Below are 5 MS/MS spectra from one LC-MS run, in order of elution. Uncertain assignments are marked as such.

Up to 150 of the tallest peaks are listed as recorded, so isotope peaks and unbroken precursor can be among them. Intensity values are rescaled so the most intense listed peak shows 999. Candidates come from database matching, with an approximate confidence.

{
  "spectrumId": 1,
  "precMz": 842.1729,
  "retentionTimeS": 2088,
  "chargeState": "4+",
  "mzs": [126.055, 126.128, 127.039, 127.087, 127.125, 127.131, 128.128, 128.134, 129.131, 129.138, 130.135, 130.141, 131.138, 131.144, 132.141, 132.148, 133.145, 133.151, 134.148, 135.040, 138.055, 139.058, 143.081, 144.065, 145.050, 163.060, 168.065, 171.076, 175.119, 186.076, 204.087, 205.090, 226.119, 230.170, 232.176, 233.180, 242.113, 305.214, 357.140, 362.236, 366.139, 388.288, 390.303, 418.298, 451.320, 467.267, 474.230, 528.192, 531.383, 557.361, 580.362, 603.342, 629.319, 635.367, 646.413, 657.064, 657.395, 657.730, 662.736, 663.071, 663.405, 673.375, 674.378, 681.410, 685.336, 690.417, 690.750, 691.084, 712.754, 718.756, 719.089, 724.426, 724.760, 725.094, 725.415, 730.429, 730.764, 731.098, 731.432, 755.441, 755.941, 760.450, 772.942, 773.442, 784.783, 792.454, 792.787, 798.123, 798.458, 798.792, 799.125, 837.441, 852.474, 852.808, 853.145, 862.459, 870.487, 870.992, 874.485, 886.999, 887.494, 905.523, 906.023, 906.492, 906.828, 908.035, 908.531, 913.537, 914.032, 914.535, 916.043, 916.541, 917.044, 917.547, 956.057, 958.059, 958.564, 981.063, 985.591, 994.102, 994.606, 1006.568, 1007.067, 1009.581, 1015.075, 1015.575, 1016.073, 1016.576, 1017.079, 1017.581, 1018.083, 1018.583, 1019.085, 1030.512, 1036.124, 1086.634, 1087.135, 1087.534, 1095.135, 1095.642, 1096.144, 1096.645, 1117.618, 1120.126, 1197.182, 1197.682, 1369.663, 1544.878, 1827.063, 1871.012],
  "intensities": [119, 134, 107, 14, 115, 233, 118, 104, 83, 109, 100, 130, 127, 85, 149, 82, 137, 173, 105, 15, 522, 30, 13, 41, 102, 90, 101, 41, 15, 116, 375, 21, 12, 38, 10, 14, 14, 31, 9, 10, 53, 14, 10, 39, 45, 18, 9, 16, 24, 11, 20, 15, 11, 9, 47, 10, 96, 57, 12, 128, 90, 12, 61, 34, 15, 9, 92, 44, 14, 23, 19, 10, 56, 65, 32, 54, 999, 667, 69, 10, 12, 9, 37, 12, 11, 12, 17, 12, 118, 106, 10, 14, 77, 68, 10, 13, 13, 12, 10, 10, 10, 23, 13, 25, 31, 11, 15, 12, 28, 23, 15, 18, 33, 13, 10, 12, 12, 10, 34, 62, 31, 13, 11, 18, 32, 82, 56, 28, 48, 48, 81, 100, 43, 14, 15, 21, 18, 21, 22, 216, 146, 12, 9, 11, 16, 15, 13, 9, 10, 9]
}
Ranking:
- [+304.2071]-LIDNN[+1378.4757]K[+304.2071]TEK[+304.2071], 90%
Fragment annotation: 451.320 is y1; 580.362 is y2; 681.410 is y3; 557.361 is y4++; 418.298 is b1; 531.383 is b2; 646.413 is b3; 390.303 is a1; 138.055 is ox HexNAc fragment; 144.065 is ox HexNAc fragment; 168.065 is ox HexNAc-2H2O; 186.076 is ox HexNAc-H2O; 204.087 is ox HexNAc; 366.139 is ox HexHexNAc; 528.192 is ox Hex2HexNAc; 663.071 is Y0+++; 730.764 is Y1+++; 798.458 is Y2+++; 852.474 is Y3+++; 906.492 is Y4+++; 994.102 is Y0++; 1095.642 is Y1++; 1197.182 is Y2++; 305.214 is intact tag; 126.128 is reporter ion; 127.125 is reporter ion; 127.131 is reporter ion; 128.128 is reporter ion; 128.134 is reporter ion; 129.131 is reporter ion; 129.138 is reporter ion; 130.135 is reporter ion; 130.141 is reporter ion; 131.138 is reporter ion; 131.144 is reporter ion; 132.141 is reporter ion; 132.148 is reporter ion; 133.145 is reporter ion; 133.151 is reporter ion; 134.148 is reporter ion; 139.058 is ox HexNAc fragment M+1; 205.090 is ox HexNAc M+1; 663.405 is Y0+++ M+1; 731.098 is Y1+++ M+1; 731.432 is Y1+++ M+2; 798.792 is Y2+++ M+1; 799.125 is Y2+++ M+2; 852.808 is Y3+++ M+1; 853.145 is Y3+++ M+2; 906.828 is Y4+++ M+1; 994.606 is Y0++ M+1; 1096.144 is Y1++ M+1; 1096.645 is Y1++ M+2; 1197.682 is Y2++ M+1

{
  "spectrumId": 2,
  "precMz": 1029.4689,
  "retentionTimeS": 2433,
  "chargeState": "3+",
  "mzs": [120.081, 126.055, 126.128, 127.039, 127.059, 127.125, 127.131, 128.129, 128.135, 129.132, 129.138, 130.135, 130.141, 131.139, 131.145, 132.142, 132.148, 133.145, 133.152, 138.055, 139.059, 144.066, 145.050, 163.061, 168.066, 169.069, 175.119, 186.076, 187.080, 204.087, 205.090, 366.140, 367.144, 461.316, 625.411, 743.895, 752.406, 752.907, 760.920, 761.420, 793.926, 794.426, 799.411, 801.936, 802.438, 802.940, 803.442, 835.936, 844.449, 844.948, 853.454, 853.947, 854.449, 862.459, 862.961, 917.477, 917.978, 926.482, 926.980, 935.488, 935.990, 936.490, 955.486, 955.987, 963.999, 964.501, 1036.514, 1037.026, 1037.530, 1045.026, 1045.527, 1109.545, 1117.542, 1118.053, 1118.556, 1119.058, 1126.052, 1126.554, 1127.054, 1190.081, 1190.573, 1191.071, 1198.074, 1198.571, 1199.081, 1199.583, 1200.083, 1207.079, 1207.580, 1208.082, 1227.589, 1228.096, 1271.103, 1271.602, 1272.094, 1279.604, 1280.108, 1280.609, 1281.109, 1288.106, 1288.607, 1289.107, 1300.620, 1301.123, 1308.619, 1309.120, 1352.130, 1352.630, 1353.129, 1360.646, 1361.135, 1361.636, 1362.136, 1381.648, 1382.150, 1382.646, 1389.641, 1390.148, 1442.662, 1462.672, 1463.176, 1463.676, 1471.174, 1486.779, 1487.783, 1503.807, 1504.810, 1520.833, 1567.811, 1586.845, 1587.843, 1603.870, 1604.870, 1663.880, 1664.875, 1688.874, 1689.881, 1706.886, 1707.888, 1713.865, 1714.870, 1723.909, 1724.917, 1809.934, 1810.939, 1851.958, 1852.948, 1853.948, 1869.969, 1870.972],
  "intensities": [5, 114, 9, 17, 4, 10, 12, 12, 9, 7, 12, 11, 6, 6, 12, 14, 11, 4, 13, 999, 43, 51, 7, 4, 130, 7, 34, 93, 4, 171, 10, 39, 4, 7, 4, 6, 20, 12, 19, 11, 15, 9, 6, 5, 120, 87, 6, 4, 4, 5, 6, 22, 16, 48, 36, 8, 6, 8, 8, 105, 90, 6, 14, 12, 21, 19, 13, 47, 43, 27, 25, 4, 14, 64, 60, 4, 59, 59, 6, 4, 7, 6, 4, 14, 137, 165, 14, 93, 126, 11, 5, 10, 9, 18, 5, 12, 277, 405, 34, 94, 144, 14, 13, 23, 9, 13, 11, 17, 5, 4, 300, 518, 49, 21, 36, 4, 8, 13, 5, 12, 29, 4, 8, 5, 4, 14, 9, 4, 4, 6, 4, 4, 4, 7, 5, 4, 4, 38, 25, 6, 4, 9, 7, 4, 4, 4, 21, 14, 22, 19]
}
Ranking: no reliable match

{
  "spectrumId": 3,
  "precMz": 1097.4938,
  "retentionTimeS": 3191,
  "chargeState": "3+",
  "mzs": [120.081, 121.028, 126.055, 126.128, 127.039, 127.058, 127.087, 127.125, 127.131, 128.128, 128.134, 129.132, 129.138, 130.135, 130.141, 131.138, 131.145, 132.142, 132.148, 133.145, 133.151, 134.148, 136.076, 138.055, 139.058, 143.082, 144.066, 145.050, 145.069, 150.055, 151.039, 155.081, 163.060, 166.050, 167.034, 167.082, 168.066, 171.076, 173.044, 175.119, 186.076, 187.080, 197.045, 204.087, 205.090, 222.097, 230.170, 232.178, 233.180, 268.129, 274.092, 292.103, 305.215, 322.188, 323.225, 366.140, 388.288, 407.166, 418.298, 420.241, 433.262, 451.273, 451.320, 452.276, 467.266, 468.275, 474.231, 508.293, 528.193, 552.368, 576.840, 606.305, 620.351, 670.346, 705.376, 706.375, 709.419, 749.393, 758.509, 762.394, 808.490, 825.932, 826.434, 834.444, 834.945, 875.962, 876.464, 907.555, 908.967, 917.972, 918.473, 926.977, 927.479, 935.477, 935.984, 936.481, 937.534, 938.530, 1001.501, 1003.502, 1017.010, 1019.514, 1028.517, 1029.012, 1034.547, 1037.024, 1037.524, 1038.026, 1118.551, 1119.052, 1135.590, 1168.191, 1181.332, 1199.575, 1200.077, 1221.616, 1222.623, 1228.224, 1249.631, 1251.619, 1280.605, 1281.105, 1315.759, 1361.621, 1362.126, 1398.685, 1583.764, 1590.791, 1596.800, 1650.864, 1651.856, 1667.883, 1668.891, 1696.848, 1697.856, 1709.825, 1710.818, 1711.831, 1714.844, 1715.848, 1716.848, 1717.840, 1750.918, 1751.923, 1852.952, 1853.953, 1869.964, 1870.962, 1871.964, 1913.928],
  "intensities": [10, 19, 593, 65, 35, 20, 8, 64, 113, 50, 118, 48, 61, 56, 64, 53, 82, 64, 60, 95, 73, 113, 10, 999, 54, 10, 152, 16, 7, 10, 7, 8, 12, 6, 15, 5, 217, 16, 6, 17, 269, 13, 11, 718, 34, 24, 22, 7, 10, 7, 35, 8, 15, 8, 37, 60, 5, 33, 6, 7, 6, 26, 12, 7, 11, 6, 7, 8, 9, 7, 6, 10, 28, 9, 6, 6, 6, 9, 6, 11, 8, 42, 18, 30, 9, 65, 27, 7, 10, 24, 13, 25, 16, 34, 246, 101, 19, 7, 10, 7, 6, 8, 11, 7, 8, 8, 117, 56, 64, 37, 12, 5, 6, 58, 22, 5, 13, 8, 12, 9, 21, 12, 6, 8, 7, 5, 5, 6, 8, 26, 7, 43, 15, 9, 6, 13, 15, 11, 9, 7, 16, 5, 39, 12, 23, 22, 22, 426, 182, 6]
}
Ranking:
- [+304.2071]-N[+1622.5816]NTVWEFANIR, 90%
Fragment annotation: 175.119 is y1; 620.351 is y5; 935.477 is y7; 1135.590 is y9; 1249.631 is y10; 138.055 is ox HexNAc fragment; 144.066 is ox HexNAc fragment; 168.066 is ox HexNAc-2H2O; 186.076 is ox HexNAc-H2O; 204.087 is ox HexNAc; 366.140 is ox HexHexNAc; 834.444 is Y0++; 935.984 is Y1++; 1037.524 is Y2++; 1199.575 is Y4++; 1280.605 is Y5++; 1667.883 is Y0; 1870.962 is Y1; 305.215 is intact tag; 126.128 is reporter ion; 127.125 is reporter ion; 127.131 is reporter ion; 128.128 is reporter ion; 128.134 is reporter ion; 129.132 is reporter ion; 129.138 is reporter ion; 130.135 is reporter ion; 130.141 is reporter ion; 131.138 is reporter ion; 131.145 is reporter ion; 132.142 is reporter ion; 132.148 is reporter ion; 133.145 is reporter ion; 133.151 is reporter ion; 134.148 is reporter ion; 139.058 is ox HexNAc fragment M+1; 145.069 is ox HexNAc fragment M+1; 187.080 is ox HexNAc-H2O M+1; 205.090 is ox HexNAc M+1; 834.945 is Y0++ M+1; 936.481 is Y1++ M+1; 1038.026 is Y2++ M+1; 1200.077 is Y4++ M+1; 1281.105 is Y5++ M+1; 1668.891 is Y0 M+1; 1871.964 is Y1 M+1

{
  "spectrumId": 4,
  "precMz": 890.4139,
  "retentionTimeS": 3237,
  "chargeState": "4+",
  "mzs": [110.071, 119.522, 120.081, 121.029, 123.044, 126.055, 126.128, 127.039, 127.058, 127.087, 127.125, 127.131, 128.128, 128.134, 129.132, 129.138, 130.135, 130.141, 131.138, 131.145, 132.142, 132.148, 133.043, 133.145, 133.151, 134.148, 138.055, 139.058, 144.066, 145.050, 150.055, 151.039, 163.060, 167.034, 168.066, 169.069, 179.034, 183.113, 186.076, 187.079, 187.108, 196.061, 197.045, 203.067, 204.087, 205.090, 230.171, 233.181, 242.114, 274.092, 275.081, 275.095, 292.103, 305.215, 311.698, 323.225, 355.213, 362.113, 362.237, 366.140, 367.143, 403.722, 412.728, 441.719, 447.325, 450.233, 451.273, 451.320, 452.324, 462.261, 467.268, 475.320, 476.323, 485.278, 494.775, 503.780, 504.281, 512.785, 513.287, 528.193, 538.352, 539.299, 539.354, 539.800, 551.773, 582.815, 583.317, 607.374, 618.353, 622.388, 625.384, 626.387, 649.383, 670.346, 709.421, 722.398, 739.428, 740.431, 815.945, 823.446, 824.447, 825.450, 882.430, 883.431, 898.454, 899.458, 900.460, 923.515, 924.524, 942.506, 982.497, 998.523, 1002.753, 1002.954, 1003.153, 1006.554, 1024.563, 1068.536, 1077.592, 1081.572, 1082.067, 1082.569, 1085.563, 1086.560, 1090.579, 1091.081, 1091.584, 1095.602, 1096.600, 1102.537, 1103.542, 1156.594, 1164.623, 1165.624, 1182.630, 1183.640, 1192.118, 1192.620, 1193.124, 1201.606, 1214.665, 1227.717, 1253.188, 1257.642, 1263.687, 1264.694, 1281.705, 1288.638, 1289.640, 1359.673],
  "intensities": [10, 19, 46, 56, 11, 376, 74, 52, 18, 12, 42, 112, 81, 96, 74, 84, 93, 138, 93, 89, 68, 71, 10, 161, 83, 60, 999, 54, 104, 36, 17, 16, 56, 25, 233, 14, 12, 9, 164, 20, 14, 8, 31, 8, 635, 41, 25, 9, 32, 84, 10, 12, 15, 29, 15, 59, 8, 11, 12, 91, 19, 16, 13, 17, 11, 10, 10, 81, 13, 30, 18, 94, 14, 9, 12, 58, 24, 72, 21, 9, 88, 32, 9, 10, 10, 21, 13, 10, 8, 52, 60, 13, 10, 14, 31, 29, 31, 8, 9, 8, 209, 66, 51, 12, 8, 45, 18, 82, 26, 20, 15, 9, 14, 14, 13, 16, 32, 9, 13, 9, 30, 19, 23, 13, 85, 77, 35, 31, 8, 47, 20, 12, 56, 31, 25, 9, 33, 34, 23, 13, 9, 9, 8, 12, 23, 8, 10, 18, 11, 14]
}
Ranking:
- [+304.2071]-GIFSDVTASVC[+57.0215]NSSK[+304.2071] carrying about 1378 Da of N-glycan of unsettled composition, 90%
Fragment annotation: 451.320 is y1; 538.352 is y2; 625.384 is y3; 739.428 is y4; 899.458 is y5; 450.233 is y5++; 1085.563 is y7; 1156.594 is y8; 1257.642 is y9; 362.237 is b1; 475.320 is b2; 622.388 is b3; 709.421 is b4; 824.447 is b5; 923.515 is b6; 1024.563 is b7; 1095.602 is b8; 1182.630 is b9; 607.374 is y3-H2O; 722.398 is y4-NH3; 882.430 is y5-NH3; 441.719 is y5-NH3++; 670.346 is y10-NH3++; 1006.554 is b7-H2O; 1077.592 is b8-H2O; 1164.623 is b9-H2O; 1263.687 is b10-H2O; 447.325 is a2; 138.055 is ox HexNAc fragment; 144.066 is ox HexNAc fragment; 168.066 is ox HexNAc-2H2O; 186.076 is ox HexNAc-H2O; 204.087 is ox HexNAc; 366.140 is ox HexHexNAc; 1090.579 is Y0++; 1192.118 is Y1++; 187.108 is int SV; 203.067 is int SD; 275.081 is int C[+57.0215]N; 362.113 is int C[+57.0215]NS; 120.081 is F immonium; 133.043 is C(cam) immonium; 305.215 is intact tag; 126.128 is reporter ion; 127.125 is reporter ion; 127.131 is reporter ion; 128.128 is reporter ion; 128.134 is reporter ion; 129.132 is reporter ion; 129.138 is reporter ion; 130.135 is reporter ion; 130.141 is reporter ion; 131.138 is reporter ion; 131.145 is reporter ion; 132.142 is reporter ion; 132.148 is reporter ion; 133.145 is reporter ion; 133.151 is reporter ion; 134.148 is reporter ion; 139.058 is ox HexNAc fragment M+1; 169.069 is ox HexNAc-2H2O M+1; 187.079 is ox HexNAc-H2O M+1; 205.090 is ox HexNAc M+1; 367.143 is ox HexHexNAc M+1; 452.324 is y1 M+1; 476.323 is b2 M+1; 539.354 is y2 M+1; 626.387 is y3 M+1; 740.431 is y4 M+1; 825.450 is b5 M+1; 883.431 is y5-NH3 M+1; 900.460 is y5 M+1; 924.524 is b6 M+1; 1086.560 is y7 M+1; 1091.081 is Y0++ M+1; 1091.584 is Y0++ M+2; 1096.600 is b8 M+1; 1165.624 is b9-H2O M+1; 1183.640 is b9 M+1; 1192.620 is Y1++ M+1; 1193.124 is Y1++ M+2; 1264.694 is b10-H2O M+1

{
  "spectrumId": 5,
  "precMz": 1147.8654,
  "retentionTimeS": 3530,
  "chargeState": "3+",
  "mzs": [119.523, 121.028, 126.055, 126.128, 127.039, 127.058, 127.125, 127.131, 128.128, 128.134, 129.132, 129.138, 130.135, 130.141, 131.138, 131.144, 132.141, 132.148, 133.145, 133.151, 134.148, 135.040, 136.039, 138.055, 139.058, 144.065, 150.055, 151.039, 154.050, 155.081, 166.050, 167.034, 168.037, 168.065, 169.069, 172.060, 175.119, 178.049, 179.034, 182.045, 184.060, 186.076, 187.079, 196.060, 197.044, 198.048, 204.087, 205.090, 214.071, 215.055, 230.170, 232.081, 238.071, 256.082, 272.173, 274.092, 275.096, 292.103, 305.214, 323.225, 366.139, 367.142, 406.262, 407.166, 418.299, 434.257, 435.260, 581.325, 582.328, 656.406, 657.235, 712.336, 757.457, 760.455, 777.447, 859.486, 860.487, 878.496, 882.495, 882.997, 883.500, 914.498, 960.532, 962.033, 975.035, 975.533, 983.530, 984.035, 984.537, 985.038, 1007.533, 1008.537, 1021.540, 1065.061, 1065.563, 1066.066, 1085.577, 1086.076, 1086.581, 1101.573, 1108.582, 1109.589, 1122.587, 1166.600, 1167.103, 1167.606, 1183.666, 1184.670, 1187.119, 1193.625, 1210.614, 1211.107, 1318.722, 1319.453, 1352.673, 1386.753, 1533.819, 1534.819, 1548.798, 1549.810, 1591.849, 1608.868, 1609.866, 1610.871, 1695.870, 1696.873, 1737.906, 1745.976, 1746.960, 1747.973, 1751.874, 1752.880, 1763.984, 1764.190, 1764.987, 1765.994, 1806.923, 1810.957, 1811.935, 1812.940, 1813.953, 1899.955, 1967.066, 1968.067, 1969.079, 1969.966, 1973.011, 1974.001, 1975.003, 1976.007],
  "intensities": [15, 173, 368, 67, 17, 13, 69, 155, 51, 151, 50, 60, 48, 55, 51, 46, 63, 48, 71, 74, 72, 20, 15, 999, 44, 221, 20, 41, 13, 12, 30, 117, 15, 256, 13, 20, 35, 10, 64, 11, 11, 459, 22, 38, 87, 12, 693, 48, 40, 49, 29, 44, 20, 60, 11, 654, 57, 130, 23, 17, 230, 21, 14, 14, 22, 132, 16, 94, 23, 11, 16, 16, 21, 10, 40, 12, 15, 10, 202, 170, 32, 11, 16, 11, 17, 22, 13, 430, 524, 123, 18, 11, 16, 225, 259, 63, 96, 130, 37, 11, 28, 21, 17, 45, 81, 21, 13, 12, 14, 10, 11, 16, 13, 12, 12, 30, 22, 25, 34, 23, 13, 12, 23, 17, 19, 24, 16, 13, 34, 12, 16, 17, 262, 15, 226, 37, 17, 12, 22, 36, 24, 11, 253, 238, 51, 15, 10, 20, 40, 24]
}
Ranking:
- [+304.2071]-EFPVTETPLVTAR + O-linked sugar of composition HexNAc3Hex3NeuAc2 (+1677.587 Da) (site open), 90%
Fragment annotation: 175.119 is y1; 656.406 is y6; 757.457 is y7; 1183.666 is y11; 434.257 is b1; 581.325 is b2; 777.447 is b4; 878.496 is b5; 1007.533 is b6; 1108.582 is b7; 1318.722 is b9; 860.487 is b5-H2O; 406.262 is a1; 138.055 is ox HexNAc fragment; 144.065 is ox HexNAc fragment; 168.065 is ox HexNAc-2H2O; 186.076 is ox HexNAc-H2O; 204.087 is ox HexNAc; 274.092 is ox NeuAc-H2O; 292.103 is ox NeuAc; 366.139 is ox HexHexNAc; 657.235 is ox HexHexNAcNeuAc; 882.495 is Y0++; 984.035 is Y1++; 1763.984 is Y0; 1967.066 is Y1; 305.214 is intact tag; 126.128 is reporter ion; 127.125 is reporter ion; 127.131 is reporter ion; 128.128 is reporter ion; 128.134 is reporter ion; 129.132 is reporter ion; 129.138 is reporter ion; 130.135 is reporter ion; 130.141 is reporter ion; 131.138 is reporter ion; 131.144 is reporter ion; 132.141 is reporter ion; 132.148 is reporter ion; 133.145 is reporter ion; 133.151 is reporter ion; 134.148 is reporter ion; 139.058 is ox HexNAc fragment M+1; 169.069 is ox HexNAc-2H2O M+1; 187.079 is ox HexNAc-H2O M+1; 205.090 is ox HexNAc M+1; 275.096 is ox NeuAc-H2O M+1; 367.142 is ox HexHexNAc M+1; 435.260 is b1 M+1; 582.328 is b2 M+1; 882.997 is Y0++ M+1; 883.500 is Y0++ M+2; 984.537 is Y1++ M+1; 985.038 is Y1++ M+2; 1008.537 is b6 M+1; 1109.589 is b7 M+1; 1184.670 is y11 M+1; 1764.987 is Y0 M+1; 1765.994 is Y0 M+2; 1968.067 is Y1 M+1; 1969.079 is Y1 M+2

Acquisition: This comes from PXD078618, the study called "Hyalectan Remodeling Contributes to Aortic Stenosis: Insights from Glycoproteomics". Material from Homo sapiens was analysed. Sample details: material: aortic valve leaflet; extract: guanidine HCl extract, glycopeptide enriched (HILIC-Z); multiplexed groups: control valve, noncalcified and calcified regions of diseased valve, pooled reference. The enzyme used for digestion was trypsin. Fragmentation was carried out by HCD, with Orbitrap Ascend as the instrument.